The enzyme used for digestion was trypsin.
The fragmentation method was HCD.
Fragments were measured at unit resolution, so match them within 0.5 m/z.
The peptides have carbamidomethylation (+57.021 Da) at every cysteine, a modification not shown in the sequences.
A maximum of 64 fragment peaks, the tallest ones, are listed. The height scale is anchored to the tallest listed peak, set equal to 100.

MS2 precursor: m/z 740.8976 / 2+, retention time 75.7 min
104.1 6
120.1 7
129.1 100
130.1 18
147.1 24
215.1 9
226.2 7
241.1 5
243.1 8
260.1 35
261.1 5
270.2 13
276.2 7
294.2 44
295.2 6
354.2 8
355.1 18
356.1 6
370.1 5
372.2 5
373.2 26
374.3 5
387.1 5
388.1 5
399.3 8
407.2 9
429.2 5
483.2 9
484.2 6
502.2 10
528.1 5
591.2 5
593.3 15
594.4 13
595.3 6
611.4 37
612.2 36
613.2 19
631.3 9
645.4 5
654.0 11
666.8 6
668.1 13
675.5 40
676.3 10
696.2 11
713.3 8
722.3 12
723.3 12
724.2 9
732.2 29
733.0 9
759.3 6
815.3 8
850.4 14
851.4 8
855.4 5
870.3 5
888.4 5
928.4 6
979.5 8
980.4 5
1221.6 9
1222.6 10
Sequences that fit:
- MKLEEKEWLFK | 99%
Elemental formula: C70H109N15O18S | Cleavages seen: 10 of 10 | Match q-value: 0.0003 | Residues the ladder does not order: none
Assigned peaks: [(129.1, "y1-H2O+"), (294.2, "y2+"), (675.5, "y10++"), (611.4, "y9++"), (260.1, "b2+"), (373.2, "b3+"), (147.1, "y1+"), (355.1, "b3-H2O+"), (593.3, "y4+"), (850.4, "y6+"), (668.1, "b10++"), (722.3, "y5+"), (502.2, "b4+"), (407.2, "y3+"), (1221.6, "y9+"), (631.3, "b5+"), (979.5, "y7+"), (851.4, "y6+ isotope"), (243.1, "b2-NH3+"), (276.2, "y2-H2O+"), (120.1, "F immonium"), (759.3, "b6+"), (374.3, "b3+ isotope"), (870.3, "b7-H2O+"), (888.4, "b7+"), (980.4, "y7+ isotope")]